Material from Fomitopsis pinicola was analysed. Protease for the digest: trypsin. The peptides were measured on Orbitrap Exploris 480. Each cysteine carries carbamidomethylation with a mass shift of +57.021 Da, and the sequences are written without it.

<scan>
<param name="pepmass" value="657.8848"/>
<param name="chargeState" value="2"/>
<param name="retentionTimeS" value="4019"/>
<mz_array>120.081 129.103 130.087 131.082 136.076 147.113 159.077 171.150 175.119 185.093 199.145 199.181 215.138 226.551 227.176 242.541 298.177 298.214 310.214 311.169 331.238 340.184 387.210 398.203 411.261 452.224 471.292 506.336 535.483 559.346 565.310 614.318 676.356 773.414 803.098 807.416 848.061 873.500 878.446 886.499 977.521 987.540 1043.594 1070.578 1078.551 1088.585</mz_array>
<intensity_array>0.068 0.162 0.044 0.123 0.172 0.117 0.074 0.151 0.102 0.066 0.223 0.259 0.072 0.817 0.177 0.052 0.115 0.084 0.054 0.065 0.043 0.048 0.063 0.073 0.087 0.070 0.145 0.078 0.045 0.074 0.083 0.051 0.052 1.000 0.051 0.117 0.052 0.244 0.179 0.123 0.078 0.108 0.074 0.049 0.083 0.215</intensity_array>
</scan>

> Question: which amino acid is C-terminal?
Residue: arginine (R).

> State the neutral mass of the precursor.
Subtract 1.00728 from the m/z and multiply the result by 2: 1313.755 Da.

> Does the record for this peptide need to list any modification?
No, there is none to report.

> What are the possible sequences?
LLTTLPSLEATR
Conf.: 0.99

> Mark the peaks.
175.119 -> y1; 199.181 -> a2; 227.176 -> b2; 298.177 -> int LPS; 310.214 -> b3-H2O; 387.210 -> y7^2+; 411.261 -> b4-H2O; 676.356 -> y6; 773.414 -> y7; 886.499 -> y8; 987.540 -> y9; 1070.578 -> y10-H2O; 1088.585 -> y10
Looks chimeric with: VVVVGAGSGGLTVANQIYNR/3 at m/z 658.70, with 199.145 -> b2; 298.214 -> b3; 452.224 -> y3; 565.310 -> y4; 878.446 -> y7; 977.521 -> y8